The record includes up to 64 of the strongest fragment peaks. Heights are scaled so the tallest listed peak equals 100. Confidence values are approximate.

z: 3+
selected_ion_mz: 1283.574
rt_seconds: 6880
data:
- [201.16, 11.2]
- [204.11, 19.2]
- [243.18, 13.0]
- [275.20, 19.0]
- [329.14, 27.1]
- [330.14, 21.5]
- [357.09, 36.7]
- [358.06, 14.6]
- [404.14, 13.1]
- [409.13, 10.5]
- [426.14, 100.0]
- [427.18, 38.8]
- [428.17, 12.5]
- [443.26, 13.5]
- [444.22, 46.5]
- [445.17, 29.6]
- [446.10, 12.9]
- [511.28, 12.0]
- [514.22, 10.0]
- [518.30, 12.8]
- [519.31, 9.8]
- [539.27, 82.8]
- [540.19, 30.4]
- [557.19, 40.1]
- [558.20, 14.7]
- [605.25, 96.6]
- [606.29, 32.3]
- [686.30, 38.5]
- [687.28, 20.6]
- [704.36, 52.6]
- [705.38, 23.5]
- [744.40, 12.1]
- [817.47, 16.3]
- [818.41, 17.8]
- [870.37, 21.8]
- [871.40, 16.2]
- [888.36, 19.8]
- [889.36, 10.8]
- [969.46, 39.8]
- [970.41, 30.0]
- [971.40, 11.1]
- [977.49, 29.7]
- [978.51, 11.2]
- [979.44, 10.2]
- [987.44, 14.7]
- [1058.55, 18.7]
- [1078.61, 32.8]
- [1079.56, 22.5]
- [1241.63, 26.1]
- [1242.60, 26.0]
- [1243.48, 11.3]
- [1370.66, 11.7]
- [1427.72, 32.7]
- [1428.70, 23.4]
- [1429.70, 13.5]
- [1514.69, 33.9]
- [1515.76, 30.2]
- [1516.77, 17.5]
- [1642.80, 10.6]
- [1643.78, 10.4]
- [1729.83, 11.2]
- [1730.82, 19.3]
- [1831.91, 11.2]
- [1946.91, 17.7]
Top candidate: no confident match
Precursor neutral mass: 3847.700 Da

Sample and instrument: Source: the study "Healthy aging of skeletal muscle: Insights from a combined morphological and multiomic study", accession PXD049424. Sample from Homo sapiens. Cryosections lysed in SDS buffer with sonication, reduced (TCEP), alkylated (IAA), S-Trap trypsin digestion; nano-LC C18 120 min gradient, DIA acquisition on Orbitrap with iRT standards; MaxQuant library-based LFQ. The sample: material: skeletal muscle biopsy; clinical group: healthy (no neuromuscular disorder); extract: whole tissue protein lysate, tryptic digest. Proteins were cut into peptides with trypsin. MS/MS on Orbitrap Fusion Lumos, fragmentation by HCD. Fragments were measured at unit resolution, so match them within 0.5 m/z.